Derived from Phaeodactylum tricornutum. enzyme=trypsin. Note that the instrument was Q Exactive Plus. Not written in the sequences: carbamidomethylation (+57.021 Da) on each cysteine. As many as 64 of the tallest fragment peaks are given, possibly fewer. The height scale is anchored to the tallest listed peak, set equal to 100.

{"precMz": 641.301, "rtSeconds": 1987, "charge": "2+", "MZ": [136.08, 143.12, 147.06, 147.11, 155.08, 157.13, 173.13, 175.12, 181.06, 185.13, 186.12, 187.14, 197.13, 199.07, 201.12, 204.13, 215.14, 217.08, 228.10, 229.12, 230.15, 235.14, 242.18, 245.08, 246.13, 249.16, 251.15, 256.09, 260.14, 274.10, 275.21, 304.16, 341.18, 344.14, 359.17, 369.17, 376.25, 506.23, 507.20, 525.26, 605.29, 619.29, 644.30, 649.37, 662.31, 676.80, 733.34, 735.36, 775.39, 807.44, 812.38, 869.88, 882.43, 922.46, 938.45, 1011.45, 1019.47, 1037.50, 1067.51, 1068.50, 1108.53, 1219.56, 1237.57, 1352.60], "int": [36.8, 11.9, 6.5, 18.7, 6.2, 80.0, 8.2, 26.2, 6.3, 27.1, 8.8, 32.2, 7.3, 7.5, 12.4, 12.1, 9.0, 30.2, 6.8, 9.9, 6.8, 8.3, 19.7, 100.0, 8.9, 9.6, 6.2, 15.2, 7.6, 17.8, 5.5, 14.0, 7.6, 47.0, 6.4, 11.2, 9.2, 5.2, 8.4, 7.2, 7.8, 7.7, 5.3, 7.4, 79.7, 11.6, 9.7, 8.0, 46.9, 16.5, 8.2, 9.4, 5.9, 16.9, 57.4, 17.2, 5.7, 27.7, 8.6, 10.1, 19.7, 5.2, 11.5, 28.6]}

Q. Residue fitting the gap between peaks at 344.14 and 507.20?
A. Delta = 163.06; match: tyrosine (Y) (residue mass 163.06).

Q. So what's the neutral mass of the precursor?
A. Mass (neutral) 1280.587 Da, computed as (m/z − 1.00728) × 2.

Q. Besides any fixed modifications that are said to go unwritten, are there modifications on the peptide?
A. No.

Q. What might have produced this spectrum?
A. DEVYIGTAEER [0.99]

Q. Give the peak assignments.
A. y1+ at 175.12, y2+ at 304.16, y5+ at 605.29, y6+ at 662.31, y7+ at 775.39, y8+ at 938.45, b2+ at 245.08, b3+ at 344.14, b4+ at 507.20, y6-H2O+ at 644.30, a2+ at 217.08, int(EV-CO) at 201.12, int(EV) at 229.12, imm(Y) at 136.08

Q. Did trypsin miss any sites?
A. Missed sites: 0.

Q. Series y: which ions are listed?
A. y1, y2, y5, y6, y7 and y8.

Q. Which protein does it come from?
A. SIT1 (SIT1, B7T1F4), residues 427 to 437 (shared; other genes: 3).